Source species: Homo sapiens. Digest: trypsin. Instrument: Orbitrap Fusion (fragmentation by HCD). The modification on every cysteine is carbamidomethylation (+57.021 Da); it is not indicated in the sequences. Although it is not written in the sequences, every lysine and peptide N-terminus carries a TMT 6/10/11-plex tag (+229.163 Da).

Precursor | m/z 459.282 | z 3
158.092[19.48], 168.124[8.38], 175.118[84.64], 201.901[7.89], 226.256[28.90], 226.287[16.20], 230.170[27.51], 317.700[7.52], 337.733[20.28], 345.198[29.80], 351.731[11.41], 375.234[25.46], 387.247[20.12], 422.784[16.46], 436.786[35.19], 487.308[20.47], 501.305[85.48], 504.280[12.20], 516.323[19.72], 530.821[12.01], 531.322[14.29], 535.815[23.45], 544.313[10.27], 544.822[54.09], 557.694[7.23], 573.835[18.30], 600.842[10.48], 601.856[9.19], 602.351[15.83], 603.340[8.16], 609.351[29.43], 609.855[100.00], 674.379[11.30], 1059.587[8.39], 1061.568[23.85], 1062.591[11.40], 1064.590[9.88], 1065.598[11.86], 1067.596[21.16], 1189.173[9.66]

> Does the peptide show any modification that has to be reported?
No, there is none to report.

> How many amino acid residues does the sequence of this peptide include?
Length: 8 residues.

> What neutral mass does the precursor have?
1374.824 Da; that is (m/z − 1.00728) times 3.

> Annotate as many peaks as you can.
- 501.31: b5++
- 175.12: y1
- 544.82: b6++
- 436.79: b4++
- 345.20: b1
- 230.17: intact tag
- 375.23: y3
- 535.82: b6-H2O++
- 387.25: b3++
- 516.32: y7++
- 158.09: y1-NH3
- 504.28: y4
- 351.73: b2++
- 674.38: y6
- 603.34: y5

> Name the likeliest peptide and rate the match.
DKAVESLR (very strong, 99%)

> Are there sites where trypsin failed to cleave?
Total missed: 1 (after K2).

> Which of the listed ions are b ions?
b1, b2, b3, b4, b5 and b6.

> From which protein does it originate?
Serine/threonine-protein phosphatase 2A 65 kDa regulatory subunit A alpha isoform (PPP2R1A, P30153), residues 106 to 113 (shared; other genes: 1).

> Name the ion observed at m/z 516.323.
m/z 516.323 is y7++: the last 7 residues (KAVESLR), charge 2+.